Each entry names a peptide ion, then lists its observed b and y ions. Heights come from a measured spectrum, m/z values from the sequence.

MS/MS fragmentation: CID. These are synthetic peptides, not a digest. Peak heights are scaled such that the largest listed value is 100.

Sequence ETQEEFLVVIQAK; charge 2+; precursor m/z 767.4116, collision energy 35
218.150 1 y2
231.098 1 b2
329.218 8 y6++
346.208 23 y3
359.156 1 b3
459.293 71 y4
459.295 71 y8++
488.199 4 b4
558.361 100 y5
617.241 8 b5
652.366 17 y11++
657.429 46 y6
770.513 1 y7
877.394 17 b7
917.582 38 y8
976.462 34 b8
1046.625 17 y9
1075.531 42 b9
1175.667 11 y10
1188.615 28 b10
1303.726 3 y11
1316.673 5 b11
1387.710 5 b12
1404.773 1 y12

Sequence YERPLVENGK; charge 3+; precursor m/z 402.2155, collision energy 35
147.113 15 y1
204.134 2 y2
224.114 1 y4++
225.111 2 b3++
273.637 13 b4++
273.648 13 y5++
293.113 18 b2
318.177 12 y3
330.179 18 b5++
330.190 18 y6++
378.716 8 y7++
379.713 22 b6++
444.235 8 b7++
447.220 51 y4
449.214 9 b3
456.767 100 y8++
501.256 3 b8++
521.288 99 y9++
529.767 8 b9++
546.267 31 b4
546.288 31 y5
659.351 30 b5
659.372 30 y6
756.425 2 y7
758.420 5 b6
887.462 1 b7
912.526 1 y8

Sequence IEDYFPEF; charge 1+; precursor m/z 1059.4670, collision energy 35
295.129 1 y2
358.161 7 b3
392.182 81 y3
521.224 4 b4
539.250 36 y4
668.293 100 b5
702.313 4 y5
765.345 8 b6
817.340 4 y6
894.388 32 b7
946.383 1 y7

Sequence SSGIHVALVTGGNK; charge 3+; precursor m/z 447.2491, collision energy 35
131.081 1 y2++
147.113 5 y1
175.071 18 b2
188.103 1 y4++
232.093 1 b3
238.627 40 y5++
241.622 1 b5++
261.156 3 y2
288.161 17 y6++
291.156 1 b6++
318.177 15 y3
326.674 9 b7++
344.703 12 y7++
345.177 3 b4
375.199 61 y4
383.216 16 b8++
429.756 25 y9++
432.751 53 b9++
476.246 100 y5
482.236 4 b5
483.274 38 b10++
498.285 4 y10++
511.785 2 b11++
540.296 2 b12++
554.827 3 y11++
575.315 23 y6
581.304 2 b6
583.338 93 y12++
597.317 3 b13++
626.854 9 y13++
652.341 9 b7
688.399 10 y7
759.436 3 y8
765.425 33 b8
858.504 1 y9
864.494 17 b9
965.541 1 b10

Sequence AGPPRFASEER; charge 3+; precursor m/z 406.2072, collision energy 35
129.066 10 b2
175.119 2 y1
217.106 2 y3++
226.119 4 b3
240.140 1 b5++
260.622 5 y4++
296.140 1 y5++
304.162 5 y2
313.674 3 b6++
323.171 3 b4
349.193 20 b7++
369.674 2 y6++
392.709 4 b8++
433.204 3 y3
447.725 2 y7++
457.230 3 b9++
479.272 3 b5
496.251 56 y8++
520.236 11 y4
521.751 4 b10++
544.778 100 y9++
573.289 18 y10++
591.273 1 y5
626.341 2 b6
697.378 2 b7
738.342 1 y6
784.410 1 b8
894.443 1 y7

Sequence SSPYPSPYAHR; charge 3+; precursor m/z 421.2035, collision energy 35
156.593 1 y2++
175.071 9 b2
175.119 9 y1
192.111 1 y3++
272.124 1 b3
312.178 1 y2
322.169 4 y5++
365.685 1 y6++
383.215 2 y3
414.212 4 y7++
435.187 1 b4
495.743 2 y8++
532.240 1 b5
544.246 100 b10++
544.270 100 y9++
546.278 1 y4
587.786 1 y10++
619.272 1 b6
643.331 1 y5
716.325 1 b7
730.363 1 y6
827.416 1 y7
879.388 1 b8
990.479 1 y8

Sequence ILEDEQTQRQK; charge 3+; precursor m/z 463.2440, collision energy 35
138.089 1 y2++
147.113 1 y1
216.140 1 y3++
227.175 8 b2
275.171 1 y2
280.169 1 y4++
330.693 1 y5++
356.218 1 b3
394.722 1 y6++
431.272 1 y3
471.245 1 b4
516.757 7 y8++
557.280 1 b9++
559.331 1 y4
581.278 100 y9++
600.288 1 b5
621.310 3 b10++
637.820 37 y10++
660.379 1 y5
728.346 1 b6
788.437 1 y6
829.394 1 b7
917.480 1 y7
957.452 1 b8
1113.553 1 b9

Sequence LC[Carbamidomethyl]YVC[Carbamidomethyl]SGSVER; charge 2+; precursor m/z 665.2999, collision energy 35
274.122 27 b2
274.145 27 y5++
304.162 5 y2
397.677 1 y7++
403.230 5 y3
437.185 28 b3
447.211 1 y8++
490.262 7 y4
528.743 4 y9++
536.254 20 b4
547.283 18 y5
608.758 18 y10++
634.315 29 y6
696.284 8 b5
783.316 5 b6
794.346 80 y7
840.338 3 b7
893.415 52 y8
927.370 2 b8
1026.438 4 b9
1056.478 100 y9
1155.481 4 b10
1216.509 1 y10

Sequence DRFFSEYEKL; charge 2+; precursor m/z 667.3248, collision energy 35
260.197 13 y2
272.135 2 b2
327.156 1 b5++
341.176 1 y5++
389.239 3 y3
419.204 1 b3
458.227 1 y7++
473.209 1 b7++
537.730 1 b8++
552.303 10 y4
566.272 10 b4
601.777 6 b9++
609.811 54 y9++
653.304 6 b5
681.345 1 y5
768.377 4 y6
782.347 37 b6
915.446 1 y7
945.410 37 b7
1062.514 3 y8
1074.453 100 b8
1202.548 6 b9